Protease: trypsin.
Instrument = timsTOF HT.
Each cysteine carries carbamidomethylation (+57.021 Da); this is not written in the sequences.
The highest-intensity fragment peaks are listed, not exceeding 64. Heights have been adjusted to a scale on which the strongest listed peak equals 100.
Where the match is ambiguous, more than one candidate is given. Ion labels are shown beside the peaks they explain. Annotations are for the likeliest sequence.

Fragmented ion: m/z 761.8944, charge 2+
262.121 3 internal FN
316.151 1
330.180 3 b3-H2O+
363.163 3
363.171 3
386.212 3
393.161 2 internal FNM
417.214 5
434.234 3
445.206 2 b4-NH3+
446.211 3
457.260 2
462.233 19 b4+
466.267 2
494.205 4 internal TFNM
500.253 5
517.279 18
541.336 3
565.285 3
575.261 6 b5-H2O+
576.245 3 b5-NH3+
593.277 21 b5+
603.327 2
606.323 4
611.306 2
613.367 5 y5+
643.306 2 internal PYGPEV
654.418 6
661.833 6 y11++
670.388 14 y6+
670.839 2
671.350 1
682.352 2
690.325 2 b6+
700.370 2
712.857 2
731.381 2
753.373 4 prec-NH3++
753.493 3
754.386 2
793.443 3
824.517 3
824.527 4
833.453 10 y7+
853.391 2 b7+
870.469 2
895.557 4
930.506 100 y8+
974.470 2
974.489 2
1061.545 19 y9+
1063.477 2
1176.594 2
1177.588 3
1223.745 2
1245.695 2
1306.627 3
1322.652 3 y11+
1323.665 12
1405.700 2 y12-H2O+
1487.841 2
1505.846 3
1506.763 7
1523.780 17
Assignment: VTFNMPYGPEVIR
Chance of being right: 0.99
Chemical formula: C70H107N17O19S | Monoisotopic mass: 1521.7650 Da | Bond coverage: 6 of 12 | Protein match: Phage protein (A0A6M4B7D8) | Order taken from the database: V1-T2, F3-N4, P9-R13